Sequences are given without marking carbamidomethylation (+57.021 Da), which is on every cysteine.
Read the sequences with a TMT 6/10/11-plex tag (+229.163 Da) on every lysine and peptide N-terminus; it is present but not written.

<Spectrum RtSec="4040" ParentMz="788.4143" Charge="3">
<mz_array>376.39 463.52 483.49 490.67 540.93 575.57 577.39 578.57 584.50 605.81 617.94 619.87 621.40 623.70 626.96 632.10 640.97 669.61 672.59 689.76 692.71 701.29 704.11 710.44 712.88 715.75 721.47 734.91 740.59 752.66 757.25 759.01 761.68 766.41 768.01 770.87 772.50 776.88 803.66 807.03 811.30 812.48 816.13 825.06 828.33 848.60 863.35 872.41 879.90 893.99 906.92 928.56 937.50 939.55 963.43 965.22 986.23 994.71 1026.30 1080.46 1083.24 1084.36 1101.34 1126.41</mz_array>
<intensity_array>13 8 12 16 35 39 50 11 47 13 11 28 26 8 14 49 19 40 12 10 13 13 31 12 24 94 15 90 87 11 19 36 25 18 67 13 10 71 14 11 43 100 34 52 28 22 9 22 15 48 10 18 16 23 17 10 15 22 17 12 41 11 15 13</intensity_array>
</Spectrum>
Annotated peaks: 376.39 [y1]; 483.49 [b6^2]; 540.93 [b7^2]; 577.39 [y3]; 578.57 [y3 isotope]; 584.50 [b8^2]; 640.97 [b9^2]; 669.61 [b10^2]; 712.88 [b11^2]; 740.59 [y4]; 776.88 [b12^2]; 811.30 [y5]; 812.48 [b13^2]; 825.06 [y13^2]; 828.33 [b5]; 893.99 [b14^2]; 937.50 [b15^2 or a6]; 939.55 [y6]; 1080.46 [b7]
Best candidate: EQLDIHDSLGSQAYSNK (0.99)
Mods: only the fixed ones; Elemental formula: C96[13C]8H165N25[15N]2O35; Error: +1.7 ppm; Explained intensity: 42%; Bond coverage: 12 of 16; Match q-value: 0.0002; Order taken from the database: E1-D4, S15-N16

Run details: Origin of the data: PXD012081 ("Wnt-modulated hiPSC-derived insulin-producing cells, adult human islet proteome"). Sample species: Homo sapiens. Experimental condition: run type: fraction series; material: hiPSC-derived pancreatic endocrine cells and adult pancreatic islets (mixed in TMT pool); extract: basic pH reversed-phase peptide fraction. Digestion of the proteins employed trypsin. The mass spectrometer used was Orbitrap Fusion, with CID as the fragmentation method. Fragment masses are of low resolution, good to about 0.5 m/z.